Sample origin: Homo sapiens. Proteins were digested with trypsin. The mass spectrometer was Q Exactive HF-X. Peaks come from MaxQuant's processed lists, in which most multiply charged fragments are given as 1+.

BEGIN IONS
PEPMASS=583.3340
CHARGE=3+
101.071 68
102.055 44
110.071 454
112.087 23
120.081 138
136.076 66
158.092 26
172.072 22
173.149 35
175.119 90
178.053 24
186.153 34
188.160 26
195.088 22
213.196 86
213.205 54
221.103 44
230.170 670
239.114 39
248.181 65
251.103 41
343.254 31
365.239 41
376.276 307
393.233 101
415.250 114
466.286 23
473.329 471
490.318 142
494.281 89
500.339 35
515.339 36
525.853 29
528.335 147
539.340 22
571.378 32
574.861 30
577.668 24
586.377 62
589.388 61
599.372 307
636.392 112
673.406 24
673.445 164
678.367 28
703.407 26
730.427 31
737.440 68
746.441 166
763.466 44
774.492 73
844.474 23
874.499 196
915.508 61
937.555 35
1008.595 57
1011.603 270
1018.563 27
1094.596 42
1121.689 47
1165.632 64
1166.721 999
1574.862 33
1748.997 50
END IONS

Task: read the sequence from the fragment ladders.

Precursor record: m/z 583.3340 | charge 3+ | neutral mass 1746.980 Da.

Stepping through the y ions from the C-terminus, beginning from water plus a proton (19.018):
y1 376.276: +357.258 = K(+229.16)
y2 473.329: +97.053 = P
y3 636.392: +163.063 = Y
y4 737.440: +101.048 = T
Last y -> MH+ (whole peptide): 1010.55 = a gap of unknown composition

b ladder from the N-terminus, baseline proton = 1.007:
b2 415.250: +414.243 = perhaps A + N, or G + Q, after taking off the terminal +229.16 (order unknown)
b3 528.335: +113.085 = L/I
b4 599.372: +71.037 = A
b5 746.441: +147.069 = F
b6 874.499: +128.058 = Q

Across the two ladders, b 874.499 to the complement of y 737.440: 137.06 = H

Sequence with mass gaps: <gap 414.243>LAFQHTYPK[+229.1629]. L = Leu or Ile.

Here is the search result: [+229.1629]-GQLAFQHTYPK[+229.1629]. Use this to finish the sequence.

[+229.1629]-GQ accounts for the 414.243 gap (calc. 414.243).
Total: 1746.982 Da calculated, 1746.980 Da from the precursor.

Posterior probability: 0.99
Peak labels: [(376.276, "y1"), (473.329, "y2"), (636.392, "y3"), (737.440, "y4"), (415.250, "b2"), (528.335, "b3"), (599.372, "b4"), (746.441, "b5"), (874.499, "b6"), (1094.596, "b8-H2O"), (500.339, "a3"), (571.378, "a4"), (101.071, "imm(Q)"), (110.071, "imm(H)"), (120.081, "imm(F)"), (136.076, "imm(Y)"), (230.170, "whole tag")]